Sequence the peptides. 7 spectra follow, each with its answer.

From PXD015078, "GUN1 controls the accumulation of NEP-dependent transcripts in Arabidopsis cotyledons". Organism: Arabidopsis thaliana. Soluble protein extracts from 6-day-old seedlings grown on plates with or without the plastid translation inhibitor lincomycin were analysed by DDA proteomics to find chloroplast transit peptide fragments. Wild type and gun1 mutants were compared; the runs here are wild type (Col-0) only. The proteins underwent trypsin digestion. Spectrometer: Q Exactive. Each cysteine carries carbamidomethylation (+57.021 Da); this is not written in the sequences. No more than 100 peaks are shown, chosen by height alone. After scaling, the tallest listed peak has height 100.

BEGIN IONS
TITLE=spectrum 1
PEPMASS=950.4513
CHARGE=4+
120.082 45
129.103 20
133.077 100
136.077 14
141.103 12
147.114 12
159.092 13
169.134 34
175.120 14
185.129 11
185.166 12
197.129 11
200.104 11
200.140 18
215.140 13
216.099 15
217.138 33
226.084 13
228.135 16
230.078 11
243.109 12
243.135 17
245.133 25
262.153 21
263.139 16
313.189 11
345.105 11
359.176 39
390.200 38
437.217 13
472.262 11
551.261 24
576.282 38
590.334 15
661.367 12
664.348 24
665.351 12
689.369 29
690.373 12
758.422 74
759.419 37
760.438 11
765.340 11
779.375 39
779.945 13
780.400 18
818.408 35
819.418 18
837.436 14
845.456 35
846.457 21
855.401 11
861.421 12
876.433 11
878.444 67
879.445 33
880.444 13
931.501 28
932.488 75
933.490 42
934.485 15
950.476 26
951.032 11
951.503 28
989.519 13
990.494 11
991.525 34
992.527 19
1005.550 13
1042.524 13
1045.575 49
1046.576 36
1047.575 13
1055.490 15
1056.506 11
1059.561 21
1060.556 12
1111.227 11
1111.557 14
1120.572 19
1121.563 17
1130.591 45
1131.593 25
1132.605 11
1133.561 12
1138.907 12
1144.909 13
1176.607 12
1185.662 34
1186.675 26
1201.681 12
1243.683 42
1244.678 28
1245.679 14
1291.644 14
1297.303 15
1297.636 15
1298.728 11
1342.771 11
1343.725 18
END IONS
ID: LMNLGCATGHPSFVM[+15.9949]SCSFTNQVIAQLELWNEK [strong]
Share of listed intensity explained: 29%
Bond coverage: 14 of 32
Ions assigned:
m/z 120.082: Imm-F
m/z 129.103: y1-H2O+
m/z 147.114: y1+
m/z 159.092: Imm-W
m/z 217.138: a2+
m/z 245.133: b2+
m/z 313.189: int IAQ
m/z 359.176: b3+
m/z 390.200: y3+
m/z 472.262: b4+
m/z 576.282: y4+
m/z 689.369: y5+
m/z 690.373: y5+ isotope
m/z 818.408: y6+
m/z 819.418: y6+ isotope
m/z 931.501: y7+
m/z 1042.524: y8-NH3+
m/z 1055.490: b10+
m/z 1059.561: y8+
m/z 1060.556: y8+ isotope
m/z 1130.591: y9+
m/z 1131.593: y9+ isotope
m/z 1132.605: y9+ 2nd isotope
m/z 1243.683: y10+
m/z 1244.678: y10+ isotope
m/z 1245.679: y10+ 2nd isotope
m/z 1342.771: y11+

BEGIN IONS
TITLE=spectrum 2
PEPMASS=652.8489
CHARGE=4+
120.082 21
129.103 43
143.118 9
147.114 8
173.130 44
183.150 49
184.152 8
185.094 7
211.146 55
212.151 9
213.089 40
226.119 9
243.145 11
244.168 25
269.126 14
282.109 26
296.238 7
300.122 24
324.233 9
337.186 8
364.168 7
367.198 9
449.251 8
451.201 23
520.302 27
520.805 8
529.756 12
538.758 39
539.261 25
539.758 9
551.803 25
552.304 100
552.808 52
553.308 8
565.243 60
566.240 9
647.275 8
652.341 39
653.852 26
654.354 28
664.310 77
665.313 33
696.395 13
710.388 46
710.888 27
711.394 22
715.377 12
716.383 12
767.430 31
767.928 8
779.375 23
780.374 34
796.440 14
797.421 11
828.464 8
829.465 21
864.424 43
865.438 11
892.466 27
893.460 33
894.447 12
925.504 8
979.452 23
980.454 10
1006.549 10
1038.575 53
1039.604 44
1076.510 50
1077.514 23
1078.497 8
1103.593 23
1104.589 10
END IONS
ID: KNPLFSTHIPNGLLPDSIVNSGCK [very strong]
Share of listed intensity explained: 44%
Bond coverage: 12 of 23
Ions assigned:
m/z 120.082: Imm-F
m/z 129.103: y1-H2O+
m/z 147.114: y1+
m/z 226.119: b2-NH3+
m/z 243.145: b2+
m/z 269.126: int PNG
m/z 282.109: int PDS-H2O
m/z 300.122: int PDS
m/z 364.168: y3+
m/z 449.251: int THIP
m/z 451.201: y4+
m/z 529.756: y10-H2O++
m/z 538.758: y10++
m/z 539.261: y10++ isotope
m/z 539.758: y10++ 2nd isotope
m/z 565.243: y5+
m/z 647.275: y6-NH3+
m/z 664.310: y6+
m/z 665.313: y6+ isotope
m/z 710.388: b13++
m/z 710.888: b13++ isotope
m/z 711.394: b13++ 2nd isotope
m/z 864.424: y8+
m/z 925.504: b8+
m/z 979.452: y9+
m/z 980.454: y9+ isotope
m/z 1038.575: b9+
m/z 1076.510: y10+
m/z 1077.514: y10+ isotope

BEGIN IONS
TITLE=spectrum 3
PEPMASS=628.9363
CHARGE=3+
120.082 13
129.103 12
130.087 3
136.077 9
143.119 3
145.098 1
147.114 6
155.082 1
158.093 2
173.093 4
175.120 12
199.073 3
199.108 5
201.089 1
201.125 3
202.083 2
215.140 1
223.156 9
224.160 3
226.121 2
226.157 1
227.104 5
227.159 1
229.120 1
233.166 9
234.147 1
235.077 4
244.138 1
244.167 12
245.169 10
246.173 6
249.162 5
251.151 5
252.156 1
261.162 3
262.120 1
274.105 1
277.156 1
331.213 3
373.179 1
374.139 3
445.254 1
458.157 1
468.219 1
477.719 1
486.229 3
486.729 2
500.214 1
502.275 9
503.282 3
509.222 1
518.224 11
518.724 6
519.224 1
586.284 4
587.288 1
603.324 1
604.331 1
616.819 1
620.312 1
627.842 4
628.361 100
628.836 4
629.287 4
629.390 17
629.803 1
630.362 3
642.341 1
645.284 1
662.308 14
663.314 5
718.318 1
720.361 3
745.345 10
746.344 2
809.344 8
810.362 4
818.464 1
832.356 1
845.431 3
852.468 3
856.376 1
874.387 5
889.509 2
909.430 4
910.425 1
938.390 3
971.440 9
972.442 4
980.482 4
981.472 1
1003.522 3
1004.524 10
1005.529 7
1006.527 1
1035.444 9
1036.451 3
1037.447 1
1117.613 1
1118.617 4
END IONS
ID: IFNSDGSEPEM[+15.9949]CGNGVR [very strong]
Share of listed intensity explained: 32%
Bond coverage: 9 of 16
Ions assigned:
m/z 120.082: Imm-F
m/z 158.093: y1-NH3+
m/z 175.120: y1+
m/z 233.166: a2+
m/z 261.162: b2+
m/z 274.105: int GSE
m/z 331.213: y3+
m/z 374.139: int PEM[+15.9949]
m/z 445.254: y4+
m/z 502.275: y5+
m/z 503.282: y5+ isotope
m/z 509.222: y9-H2O++
m/z 518.224: y9++
m/z 518.724: y9++ isotope
m/z 519.224: y9++ 2nd isotope
m/z 645.284: y6-NH3+
m/z 662.308: y6+
m/z 663.314: y6+ isotope
m/z 745.345: y7-CH4SO+
m/z 746.344: y7-CH4SO+ isotope
m/z 809.344: y7+
m/z 832.356: b8-H2O+
m/z 874.387: y8-CH4SO+
m/z 938.390: y8+
m/z 971.440: y9-CH4SO+
m/z 972.442: y9-CH4SO+ isotope
m/z 1035.444: y9+
m/z 1036.451: y9+ isotope
m/z 1037.447: y9+ 2nd isotope

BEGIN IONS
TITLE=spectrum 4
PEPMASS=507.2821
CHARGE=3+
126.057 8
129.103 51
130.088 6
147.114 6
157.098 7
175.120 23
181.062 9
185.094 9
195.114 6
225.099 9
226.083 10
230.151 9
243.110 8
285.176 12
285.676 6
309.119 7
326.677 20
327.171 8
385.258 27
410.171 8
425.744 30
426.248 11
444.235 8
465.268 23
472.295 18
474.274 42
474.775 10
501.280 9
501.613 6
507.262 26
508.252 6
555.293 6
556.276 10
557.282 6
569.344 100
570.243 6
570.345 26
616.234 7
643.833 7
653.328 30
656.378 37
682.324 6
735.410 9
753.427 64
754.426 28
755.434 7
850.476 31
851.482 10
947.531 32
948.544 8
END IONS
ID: QNTTKPPPSPSPLR [very strong]
Share of listed intensity explained: 81%
Bond coverage: 9 of 13
Organism: Arabidopsis thaliana
Ions assigned:
m/z 157.098: int PS-CO
m/z 175.120: y1+
m/z 185.094: int PS
m/z 195.114: int PP
m/z 225.099: b2-H2O+
m/z 226.083: b2-NH3+
m/z 230.151: int TK
m/z 243.110: b2+
m/z 285.176: y5++
m/z 285.676: y5++ isotope
m/z 326.677: b6-H2O++
m/z 327.171: b6-NH3++
m/z 385.258: y3+
m/z 425.744: y8++
m/z 426.248: y8++ isotope
m/z 465.268: y9-H2O++
m/z 472.295: y4+
m/z 474.274: y9++
m/z 474.775: y9++ isotope
m/z 501.280: precursor-H2O+++
m/z 501.613: precursor-H2O+++ isotope
m/z 555.293: b5-H2O+
m/z 556.276: b5-NH3+
m/z 557.282: b5-NH3+ isotope
m/z 569.344: y5+
m/z 570.345: y5+ isotope
m/z 653.328: b6-NH3+
m/z 656.378: y6+
m/z 735.410: y7-H2O+
m/z 753.427: y7+
m/z 754.426: y7+ isotope
m/z 755.434: y7+ 2nd isotope
m/z 850.476: y8+
m/z 851.482: y8+ isotope
m/z 947.531: y9+

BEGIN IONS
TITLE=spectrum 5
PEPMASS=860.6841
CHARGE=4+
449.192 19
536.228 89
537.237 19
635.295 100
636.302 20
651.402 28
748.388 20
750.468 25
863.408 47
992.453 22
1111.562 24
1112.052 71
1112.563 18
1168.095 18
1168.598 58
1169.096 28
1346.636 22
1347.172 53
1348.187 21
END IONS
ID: ALRPGGVVCTQAESLWLHMDIIEDIVSNCR [strong]
Share of listed intensity explained: 59%
Bond coverage: 10 of 29
Ions assigned:
m/z 449.192: y3+
m/z 536.228: y4+
m/z 635.295: y5+
m/z 636.302: y5+ isotope
m/z 651.402: b7+
m/z 748.388: y6+
m/z 750.468: b8+
m/z 863.408: y7+
m/z 992.453: y8+
m/z 1111.562: b20++
m/z 1168.095: b21++

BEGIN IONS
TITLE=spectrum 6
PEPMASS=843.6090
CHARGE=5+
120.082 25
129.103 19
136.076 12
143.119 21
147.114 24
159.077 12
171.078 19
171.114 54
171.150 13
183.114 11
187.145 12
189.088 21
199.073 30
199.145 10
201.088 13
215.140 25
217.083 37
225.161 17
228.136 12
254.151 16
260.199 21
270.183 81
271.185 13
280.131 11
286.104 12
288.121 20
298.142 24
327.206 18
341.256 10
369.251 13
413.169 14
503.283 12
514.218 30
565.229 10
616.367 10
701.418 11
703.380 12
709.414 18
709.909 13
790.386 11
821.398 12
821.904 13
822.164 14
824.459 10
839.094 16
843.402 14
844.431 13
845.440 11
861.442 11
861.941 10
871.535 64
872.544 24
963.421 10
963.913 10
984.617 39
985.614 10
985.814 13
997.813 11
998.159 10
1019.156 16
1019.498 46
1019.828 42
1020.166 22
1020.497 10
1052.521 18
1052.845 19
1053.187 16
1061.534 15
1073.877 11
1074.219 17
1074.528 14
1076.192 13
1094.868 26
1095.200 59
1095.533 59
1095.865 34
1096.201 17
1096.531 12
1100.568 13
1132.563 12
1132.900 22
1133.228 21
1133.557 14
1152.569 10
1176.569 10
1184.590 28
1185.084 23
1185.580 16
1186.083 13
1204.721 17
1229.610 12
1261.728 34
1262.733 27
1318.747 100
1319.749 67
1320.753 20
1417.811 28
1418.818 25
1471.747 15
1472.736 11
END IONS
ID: ESVDTSAELGAVTDEVDKPSSM[+15.9949]LDHIELEFEAHINELK [very strong]
Share of listed intensity explained: 39%
Bond coverage: 14 of 37
Ions assigned:
m/z 120.082: Imm-F
m/z 129.103: y1-H2O+
m/z 147.114: y1+
m/z 189.088: a2+
m/z 199.073: b2-H2O+
m/z 217.083: b2+
m/z 228.136: int GAV
m/z 260.199: y2+
m/z 288.121: int SAE
m/z 298.142: b3-H2O+
m/z 413.169: b4-H2O+
m/z 503.283: y4+
m/z 514.218: b5-H2O+
m/z 616.367: y5+
m/z 824.459: y7+
m/z 861.442: y14++
m/z 861.941: y14++ isotope
m/z 1019.156: y26+++
m/z 1019.498: y26+++ isotope
m/z 1019.828: y26+++ 2nd isotope
m/z 1020.166: y26+++ 3rd isotope
m/z 1094.868: y29+++
m/z 1095.200: y29+++ isotope
m/z 1095.533: y29+++ 2nd isotope
m/z 1095.865: y29+++ 3rd isotope
m/z 1100.568: y9+
m/z 1132.563: y30+++
m/z 1132.900: y30+++ isotope
m/z 1133.228: y30+++ 2nd isotope
m/z 1133.557: y30+++ 3rd isotope
m/z 1184.590: y20++
m/z 1185.084: y20++ isotope
m/z 1185.580: y20++ 2nd isotope
m/z 1186.083: y20++ 3rd isotope
m/z 1229.610: y10+
m/z 1471.747: y12+

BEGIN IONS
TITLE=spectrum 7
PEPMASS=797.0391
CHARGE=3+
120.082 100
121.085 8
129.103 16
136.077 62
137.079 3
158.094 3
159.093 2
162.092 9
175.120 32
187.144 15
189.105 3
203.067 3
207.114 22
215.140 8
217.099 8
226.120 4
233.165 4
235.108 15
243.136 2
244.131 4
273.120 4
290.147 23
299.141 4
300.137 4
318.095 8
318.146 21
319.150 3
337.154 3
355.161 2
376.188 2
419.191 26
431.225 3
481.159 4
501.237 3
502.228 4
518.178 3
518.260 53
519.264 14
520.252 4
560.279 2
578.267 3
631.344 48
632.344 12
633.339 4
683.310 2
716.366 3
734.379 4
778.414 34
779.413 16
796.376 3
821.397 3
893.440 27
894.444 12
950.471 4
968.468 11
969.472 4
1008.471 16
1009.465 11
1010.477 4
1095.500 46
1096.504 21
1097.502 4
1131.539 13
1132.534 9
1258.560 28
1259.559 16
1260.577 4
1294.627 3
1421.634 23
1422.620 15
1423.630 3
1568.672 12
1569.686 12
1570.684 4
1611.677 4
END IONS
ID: FSTLEDKFYYSDDFLVEDR [very strong]
Share of listed intensity explained: 84%
Bond coverage: 13 of 18
Ions assigned:
m/z 120.082: Imm-F
m/z 121.085: Imm-F isotope
m/z 136.077: Imm-Y
m/z 137.079: Imm-Y isotope
m/z 158.094: y1-NH3+
m/z 175.120: y1+
m/z 187.144: int TL-CO
m/z 203.067: int SD
m/z 207.114: a2+
m/z 215.140: int TL
m/z 217.099: b2-H2O+
m/z 235.108: b2+
m/z 243.136: int LE
m/z 244.131: int DK
m/z 273.120: y2-NH3+
m/z 290.147: y2+
m/z 318.095: int SDD
m/z 318.146: b3-H2O+
m/z 319.150: b3-H2O+ isotope
m/z 376.188: int DFL
m/z 419.191: y3+
m/z 431.225: b4-H2O+
m/z 481.159: int YSDD
m/z 501.237: y4-NH3+
m/z 518.260: y4+
m/z 519.264: y4+ isotope
m/z 560.279: b5-H2O+
m/z 631.344: y5+
m/z 632.344: y5+ isotope
m/z 778.414: y6+
m/z 779.413: y6+ isotope
m/z 821.397: b7+
m/z 893.440: y7+
m/z 894.444: y7+ isotope
m/z 950.471: b8-H2O+
m/z 968.468: b8+
m/z 969.472: b8+ isotope
m/z 1008.471: y8+
m/z 1095.500: y9+
m/z 1096.504: y9+ isotope
m/z 1097.502: y9+ 2nd isotope
m/z 1131.539: b9+
m/z 1132.534: b9+ isotope
m/z 1258.560: y10+
m/z 1259.559: y10+ isotope
m/z 1421.634: y11+
m/z 1611.677: b13+